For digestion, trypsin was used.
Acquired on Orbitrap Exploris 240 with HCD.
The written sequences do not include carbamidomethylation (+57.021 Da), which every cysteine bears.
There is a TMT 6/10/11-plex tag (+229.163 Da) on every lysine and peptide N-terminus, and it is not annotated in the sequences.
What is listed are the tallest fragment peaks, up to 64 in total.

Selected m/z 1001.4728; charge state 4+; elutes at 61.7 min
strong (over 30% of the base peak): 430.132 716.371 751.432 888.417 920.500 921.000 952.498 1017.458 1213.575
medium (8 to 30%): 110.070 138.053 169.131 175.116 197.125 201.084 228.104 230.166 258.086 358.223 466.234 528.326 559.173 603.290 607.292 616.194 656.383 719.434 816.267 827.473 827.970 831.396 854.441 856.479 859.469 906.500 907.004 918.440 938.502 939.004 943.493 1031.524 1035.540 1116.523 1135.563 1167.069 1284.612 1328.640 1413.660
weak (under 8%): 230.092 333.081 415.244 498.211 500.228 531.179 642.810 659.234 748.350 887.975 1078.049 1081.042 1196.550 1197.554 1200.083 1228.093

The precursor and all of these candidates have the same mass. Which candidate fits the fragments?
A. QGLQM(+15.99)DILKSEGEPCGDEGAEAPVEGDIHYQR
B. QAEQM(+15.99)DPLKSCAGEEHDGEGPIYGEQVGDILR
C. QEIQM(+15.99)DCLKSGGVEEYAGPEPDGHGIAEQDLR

QGLQM(+15.99)DILKSEGEPCGDEGAEAPVEGDIHYQR, listed as A.

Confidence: 99%
Fragment assignments: y1+ 175.116, y3+ 466.234, y4+ 603.290, y5+ 716.371, y6+ 831.396, y7+ 888.417, y8+ 1017.458, y9+ 1116.523, y10+ 1213.575, y10++ 607.292, y11+ 1284.612, y11++ 642.810, y12+ 1413.660, b1+ 358.223, b2+ 415.244, b3+ 528.326, b4+ 656.383, b6+ 918.440, b7+ 1031.524, b9++ 751.432, b11++ 859.469, b12++ 887.975, b13++ 952.498, b15++ 1081.042, b17++ 1167.069, y8-H2O++ 500.228, y10-NH3+ 1196.550, b6-CH4SO+ 854.441, b13-H2O++ 943.493, internal PV-CO 169.131, internal PV 197.125, internal AE 201.084, internal PC-CO 230.092, internal PC 258.086, internal CGD 333.081, internal PCGD 430.132, internal PVEGD 498.211, internal PCGDE 559.173, internal PCGDEG 616.194, immonium H 110.070, whole tag 230.166, y10-NH3+ iso1 1197.554